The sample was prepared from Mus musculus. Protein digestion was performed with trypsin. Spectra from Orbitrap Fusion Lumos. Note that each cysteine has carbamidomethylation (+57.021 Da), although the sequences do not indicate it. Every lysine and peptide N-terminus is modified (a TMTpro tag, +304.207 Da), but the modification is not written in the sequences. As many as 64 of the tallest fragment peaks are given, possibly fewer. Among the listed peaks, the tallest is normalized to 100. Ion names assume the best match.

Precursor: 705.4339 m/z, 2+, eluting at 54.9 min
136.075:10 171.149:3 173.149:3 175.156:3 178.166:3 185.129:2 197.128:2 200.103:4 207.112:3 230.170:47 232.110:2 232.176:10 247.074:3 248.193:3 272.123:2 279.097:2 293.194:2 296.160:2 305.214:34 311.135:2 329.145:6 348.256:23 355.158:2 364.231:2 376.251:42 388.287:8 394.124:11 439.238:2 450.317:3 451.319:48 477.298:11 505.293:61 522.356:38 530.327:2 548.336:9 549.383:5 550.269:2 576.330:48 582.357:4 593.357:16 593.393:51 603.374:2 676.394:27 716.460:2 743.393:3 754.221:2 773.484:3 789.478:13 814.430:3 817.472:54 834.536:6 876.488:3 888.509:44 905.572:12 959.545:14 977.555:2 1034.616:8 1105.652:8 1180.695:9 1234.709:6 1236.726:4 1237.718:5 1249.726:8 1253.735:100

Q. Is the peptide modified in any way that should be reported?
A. Nope.

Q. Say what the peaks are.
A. int IA = 185.129, int AQ = 200.103, whole tag = 305.214, int EAQ-18 = 311.135, int EAQ = 329.145, a1 = 348.256, b1 = 376.251, y1 = 451.319, a2 = 477.298, b2 = 505.293, y2 = 522.356, a3 = 548.336, b3 = 576.330, y3 = 593.393, a5 = 789.478, b5 = 817.472, y5 = 834.536, b6 = 888.509, y6 = 905.572, b7 = 959.545, y7 = 1034.616

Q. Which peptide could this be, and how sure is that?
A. {"AEAQIAAK": "confident"}

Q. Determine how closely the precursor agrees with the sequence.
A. The m/z should be 705.4340 in theory, so the error is -0.2 ppm.

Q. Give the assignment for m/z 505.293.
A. The m/z 505.293 peak is b2, meaning the first 2 residues (AE), charge 1+.

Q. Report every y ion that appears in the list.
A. y1, y2, y3, y5, y6 and y7.